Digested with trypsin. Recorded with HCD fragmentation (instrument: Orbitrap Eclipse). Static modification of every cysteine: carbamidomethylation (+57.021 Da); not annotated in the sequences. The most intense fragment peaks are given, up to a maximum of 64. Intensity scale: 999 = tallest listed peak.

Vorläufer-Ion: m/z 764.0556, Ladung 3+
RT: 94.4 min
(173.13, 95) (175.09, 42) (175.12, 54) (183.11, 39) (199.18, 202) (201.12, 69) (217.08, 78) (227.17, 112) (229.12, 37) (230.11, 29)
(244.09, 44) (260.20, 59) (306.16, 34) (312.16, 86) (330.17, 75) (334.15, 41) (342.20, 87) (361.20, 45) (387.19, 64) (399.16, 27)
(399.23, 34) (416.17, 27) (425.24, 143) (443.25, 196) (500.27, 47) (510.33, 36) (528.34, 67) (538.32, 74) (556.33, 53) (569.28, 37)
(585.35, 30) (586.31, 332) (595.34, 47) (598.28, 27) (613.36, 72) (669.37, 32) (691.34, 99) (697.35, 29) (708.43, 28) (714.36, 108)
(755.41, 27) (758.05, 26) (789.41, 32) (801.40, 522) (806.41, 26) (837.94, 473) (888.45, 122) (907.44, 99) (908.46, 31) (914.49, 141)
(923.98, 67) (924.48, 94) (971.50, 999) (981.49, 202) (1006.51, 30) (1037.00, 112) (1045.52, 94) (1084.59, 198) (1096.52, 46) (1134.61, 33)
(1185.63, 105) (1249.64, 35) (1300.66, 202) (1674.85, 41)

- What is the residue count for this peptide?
  A total of 22 residues.

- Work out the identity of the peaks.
  260.20: y2 +LK | 806.41: y7 | 907.44: y8 +T | 1006.51: y9 +V | 1134.61: y10 +K | 1249.64: y11 +D | 789.41: y15²⁺ | 1674.85: y16 +P | 837.94: y16²⁺ | 888.45: y17²⁺ +T | 923.98: y18²⁺ +A | 981.49: y19²⁺ +D | 1045.52: y20²⁺ +Q | 697.35: y20³⁺ | 201.12: b2 +VT | 1037.00: y20-NH3²⁺ | 183.11: b2-H2O | 312.16: b3-NH3 | 598.28: b6-H2O | 173.13: a2 | 758.05: precursor-H2O³⁺ | 387.19: int SALD | 924.48: y18²⁺ 13C

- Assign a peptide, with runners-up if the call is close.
  VTQDATPGSALDKVTASLCDLK (99%)
Probable second peptide in the scan: LLDTIGISQPQWR (2+), giving 175.12: y1 | 227.17: b2 | 342.20: b3 | 361.20: y2 | 443.25: b4 | 556.33: b5 | 586.31: y4 | 714.36: y5 | 801.40: y6 | 971.50: y8 | 1084.59: y9 | 1185.63: y10 | 1300.66: y11